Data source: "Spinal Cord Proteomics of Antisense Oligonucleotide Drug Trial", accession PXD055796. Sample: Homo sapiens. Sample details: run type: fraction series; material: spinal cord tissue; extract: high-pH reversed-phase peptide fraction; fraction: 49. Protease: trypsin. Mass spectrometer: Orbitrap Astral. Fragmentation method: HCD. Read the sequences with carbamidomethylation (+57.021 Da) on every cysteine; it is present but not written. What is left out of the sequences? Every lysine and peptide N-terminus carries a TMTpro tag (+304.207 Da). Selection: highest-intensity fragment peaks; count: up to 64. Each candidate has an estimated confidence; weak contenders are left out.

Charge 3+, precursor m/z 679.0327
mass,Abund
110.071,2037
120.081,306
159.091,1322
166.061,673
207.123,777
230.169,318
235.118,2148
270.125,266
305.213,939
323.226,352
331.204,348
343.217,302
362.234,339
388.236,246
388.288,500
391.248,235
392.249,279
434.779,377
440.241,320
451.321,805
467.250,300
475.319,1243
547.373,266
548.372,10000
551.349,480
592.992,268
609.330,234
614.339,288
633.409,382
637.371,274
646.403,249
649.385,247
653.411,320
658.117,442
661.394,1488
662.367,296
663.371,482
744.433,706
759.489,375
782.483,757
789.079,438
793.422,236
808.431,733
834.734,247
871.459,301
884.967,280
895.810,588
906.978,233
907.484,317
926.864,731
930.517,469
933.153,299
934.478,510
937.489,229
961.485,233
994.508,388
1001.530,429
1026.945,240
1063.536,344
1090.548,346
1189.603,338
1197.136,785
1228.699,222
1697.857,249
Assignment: GIWM(ox)WCVPHPK - 99%
Formula: C83[13C]14H145N19[15N]4O20S2
Theoretical neutral mass: 2034.0829 Da
Precursor error: -3.2 ppm
Intensity explained: 63%
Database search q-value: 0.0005
Measured neutral mass: 2034.076 Da
Ions assigned: 110.071 immonium H, 159.091 immonium W, 207.123 internal-PH-CO, 235.118 internal-PH, 305.213 whole tag, 343.217 y(3)(2+), 362.234 b(1), 451.321 y(1), 475.319 b(2), 548.372 y(2), 614.339 y(7)(2+), 633.409 a(3), 661.394 b(3), 744.433 b(4)-CH4SO, 782.483 y(4), 808.431 b(4), 930.517 b(5)-CH4SO, 994.508 b(5), 1090.548 b(6)-CH4SO, 1189.603 b(7)-CH4SO